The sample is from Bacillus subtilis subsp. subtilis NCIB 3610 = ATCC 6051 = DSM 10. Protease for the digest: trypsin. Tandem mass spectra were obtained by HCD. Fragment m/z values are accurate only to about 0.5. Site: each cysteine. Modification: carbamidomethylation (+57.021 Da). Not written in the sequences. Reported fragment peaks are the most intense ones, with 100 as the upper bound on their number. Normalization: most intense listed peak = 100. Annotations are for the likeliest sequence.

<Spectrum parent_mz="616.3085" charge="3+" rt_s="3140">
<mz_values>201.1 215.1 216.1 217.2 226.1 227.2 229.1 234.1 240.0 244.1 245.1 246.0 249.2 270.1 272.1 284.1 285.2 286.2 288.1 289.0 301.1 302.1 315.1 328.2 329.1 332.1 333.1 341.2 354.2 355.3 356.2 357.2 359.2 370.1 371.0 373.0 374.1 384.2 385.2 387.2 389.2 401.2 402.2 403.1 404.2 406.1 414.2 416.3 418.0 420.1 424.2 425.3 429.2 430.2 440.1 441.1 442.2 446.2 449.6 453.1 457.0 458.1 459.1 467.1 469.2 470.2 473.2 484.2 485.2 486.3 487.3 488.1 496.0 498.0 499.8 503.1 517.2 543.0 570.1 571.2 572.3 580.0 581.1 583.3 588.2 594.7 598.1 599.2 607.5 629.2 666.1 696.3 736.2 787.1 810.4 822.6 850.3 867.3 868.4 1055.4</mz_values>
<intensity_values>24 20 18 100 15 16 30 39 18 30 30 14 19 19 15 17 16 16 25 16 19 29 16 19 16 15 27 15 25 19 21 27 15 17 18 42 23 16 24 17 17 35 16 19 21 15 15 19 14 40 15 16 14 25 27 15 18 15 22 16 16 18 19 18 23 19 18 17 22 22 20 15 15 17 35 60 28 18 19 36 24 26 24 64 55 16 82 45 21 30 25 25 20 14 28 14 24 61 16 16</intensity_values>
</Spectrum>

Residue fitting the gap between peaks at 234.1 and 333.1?
The spacing of 99.0 matches valine (V), whose residue mass is 99.1.

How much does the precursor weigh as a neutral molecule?
(m/z − 1.00728) × 3 = 1845.904 Da.

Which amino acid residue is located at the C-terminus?
K = lysine.

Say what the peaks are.
  217.2 a2
  234.1 y2
  284.1 b3-H2O
  302.1 b3
  315.1 y3-H2O or b6^2+
  333.1 y3
  401.2 b4
  420.1 y4
  425.3 b8^2+ or y8-H2O^2+
  499.8 y9^2+
  583.3 y5
  629.2 b6
  696.3 y6
  810.4 y7
  867.3 y8
  868.4 y8 isotope
  1055.4 y10

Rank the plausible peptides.
MIGVIDYGMGNLYSVSK - 99%

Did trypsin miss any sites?
Missed cleavages: none.

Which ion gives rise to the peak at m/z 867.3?
m/z 867.3 represents y8, namely the last 8 residues (GNLYSVSK), charge 1+.

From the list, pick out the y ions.
y2, y3, y4, y5, y6, y7, y8, y9 and y10.

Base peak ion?
The peak at m/z 217.2 is a2: the first 2 residues (MI), charge 1+, minus CO.